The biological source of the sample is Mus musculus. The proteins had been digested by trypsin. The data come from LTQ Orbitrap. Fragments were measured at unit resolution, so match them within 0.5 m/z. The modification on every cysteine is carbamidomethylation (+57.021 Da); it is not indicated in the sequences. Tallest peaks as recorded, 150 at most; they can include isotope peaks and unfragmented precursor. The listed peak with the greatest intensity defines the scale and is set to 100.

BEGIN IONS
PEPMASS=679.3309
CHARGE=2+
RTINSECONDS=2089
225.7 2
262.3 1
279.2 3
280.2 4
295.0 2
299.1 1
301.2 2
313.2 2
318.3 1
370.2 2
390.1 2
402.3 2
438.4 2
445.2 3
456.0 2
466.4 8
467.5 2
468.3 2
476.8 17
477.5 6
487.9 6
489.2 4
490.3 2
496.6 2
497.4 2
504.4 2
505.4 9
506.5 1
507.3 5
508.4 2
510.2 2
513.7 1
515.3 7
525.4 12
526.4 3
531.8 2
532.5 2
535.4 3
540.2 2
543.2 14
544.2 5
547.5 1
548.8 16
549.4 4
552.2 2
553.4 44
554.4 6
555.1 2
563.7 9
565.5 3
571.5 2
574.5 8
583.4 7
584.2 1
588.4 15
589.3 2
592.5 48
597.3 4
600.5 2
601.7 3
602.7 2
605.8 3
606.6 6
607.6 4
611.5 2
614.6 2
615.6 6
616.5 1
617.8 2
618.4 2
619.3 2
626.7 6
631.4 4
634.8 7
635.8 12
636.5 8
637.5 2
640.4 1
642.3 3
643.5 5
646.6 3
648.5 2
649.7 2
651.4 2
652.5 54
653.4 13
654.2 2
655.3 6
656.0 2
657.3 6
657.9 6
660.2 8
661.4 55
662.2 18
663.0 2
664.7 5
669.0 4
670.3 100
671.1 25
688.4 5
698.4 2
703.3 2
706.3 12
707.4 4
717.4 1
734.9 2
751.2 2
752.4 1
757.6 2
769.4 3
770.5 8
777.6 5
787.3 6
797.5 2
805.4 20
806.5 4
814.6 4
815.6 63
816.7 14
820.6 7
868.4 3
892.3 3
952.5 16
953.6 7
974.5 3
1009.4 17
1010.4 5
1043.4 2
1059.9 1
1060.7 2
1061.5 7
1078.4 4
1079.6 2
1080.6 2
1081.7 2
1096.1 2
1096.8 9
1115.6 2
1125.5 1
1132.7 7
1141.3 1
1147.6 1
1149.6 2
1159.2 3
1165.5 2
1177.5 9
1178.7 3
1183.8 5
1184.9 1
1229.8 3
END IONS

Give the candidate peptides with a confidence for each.
1. SSSSGHYVSWVR[Label:13C(6)]	almost certain, 99%

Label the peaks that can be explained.
y2 +VR[Label:13C(6)] = 280.2, y3 +W = 466.4, y4 +S = 553.4, y5 +V = 652.5, y6 +Y = 815.6, y7 +H = 952.5, y7²⁺ = 476.8, y8 +G = 1009.4, y8²⁺ = 505.4, y9 +S = 1096.8, y9²⁺ = 548.8, y10 +S = 1183.8, y10²⁺ = 592.5, y11²⁺ +S = 635.8, b6 = 543.2, b7 +Y = 706.3, b8 +V = 805.4, b9 +S = 892.3, b11 +WV = 1177.5, y4-H2O = 535.4, b6-H2O = 525.4, b7-H2O = 688.4, b8-H2O = 787.3, precursor-H2O²⁺ = 670.3, y3 M+1 = 467.5, b6-H2O M+1 = 526.4, b6 M+1 = 544.2, y4 M+1 = 554.4, y5 M+1 = 653.4, b7 M+1 = 707.4, b8 M+1 = 806.5, y6 M+1 = 816.7, y7 M+1 = 953.6, y8 M+1 = 1010.4, b11 M+1 = 1178.7, y10 M+1 = 1184.9

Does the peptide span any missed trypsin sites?
No missed cleavages.

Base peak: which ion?
The peak at m/z 670.3 is assigned to precursor-H2O²⁺, which represents the whole peptide after loss of water.

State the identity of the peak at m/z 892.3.
For m/z 892.3, the assignment is b9: the first 9 residues (SSSSGHYVS), charge 1+.

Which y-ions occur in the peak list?
y2, y3, y4, y5, y6, y7, y8, y9, y10 and y11.